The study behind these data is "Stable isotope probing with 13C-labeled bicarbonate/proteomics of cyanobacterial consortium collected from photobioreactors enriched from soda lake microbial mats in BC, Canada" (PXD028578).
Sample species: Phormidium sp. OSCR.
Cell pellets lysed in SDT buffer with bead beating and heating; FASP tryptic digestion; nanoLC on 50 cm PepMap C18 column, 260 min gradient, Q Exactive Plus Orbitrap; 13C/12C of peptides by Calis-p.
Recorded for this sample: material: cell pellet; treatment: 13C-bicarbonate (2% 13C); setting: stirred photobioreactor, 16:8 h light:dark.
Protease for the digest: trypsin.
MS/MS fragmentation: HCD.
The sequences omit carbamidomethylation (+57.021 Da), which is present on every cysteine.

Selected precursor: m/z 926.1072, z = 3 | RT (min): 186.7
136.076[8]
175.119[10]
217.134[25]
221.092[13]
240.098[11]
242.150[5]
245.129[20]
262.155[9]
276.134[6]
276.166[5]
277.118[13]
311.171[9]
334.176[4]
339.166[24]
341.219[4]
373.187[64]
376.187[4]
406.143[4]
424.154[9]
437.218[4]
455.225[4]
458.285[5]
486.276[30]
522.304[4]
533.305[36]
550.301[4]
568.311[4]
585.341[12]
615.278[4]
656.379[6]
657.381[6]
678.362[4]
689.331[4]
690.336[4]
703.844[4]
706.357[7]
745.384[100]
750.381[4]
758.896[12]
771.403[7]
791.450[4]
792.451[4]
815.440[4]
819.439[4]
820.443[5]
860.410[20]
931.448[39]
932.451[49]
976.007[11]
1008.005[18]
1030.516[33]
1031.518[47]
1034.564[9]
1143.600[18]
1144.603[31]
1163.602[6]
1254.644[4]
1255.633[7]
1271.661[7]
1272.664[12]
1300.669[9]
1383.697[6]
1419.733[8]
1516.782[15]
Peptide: [-17.0265]-QQVFEM[+15.9949]PTGGAAIM[+15.9949]HEGDNLLYLAR
Probability correct: 90%
Modifications: cyclisation to pyroglutamate on the N-terminus, oxidation on M6 and oxidation on M14
Molecular formula: C121H186N32O39S2
Calculated monoisotopic mass: 2775.2996 Da
Precursor mass error: +0.0 ppm
Matched intensity: 14%
Bond coverage: 9 of 24
Observed mass: 2775.300 Da
Stretches of unproven order: Q1-Q2, F4-E5, P7-M14, G17-L21, Y22-A24
Ions assigned:
136.076,Y immonium
175.119,y1
240.098,b2
311.171,a3
339.166,b3
522.304,y4
615.278,b5
976.007,y19-CH4SO^2
1008.005,y19^2
1034.564,y9
1163.602,y10
1300.669,y11
1383.697,y12-CH4SO
Probably mixed in: YGLPFQLVADPDGTVTR, 2+, precursor 924.98. Ions: b2 221.092, y2 276.166, b3 334.176, y5 533.305, b6 706.357, y7 745.384, b7 819.439, y8 860.410, y9 931.448, y10 1030.516, y11 1143.600, y12 1271.661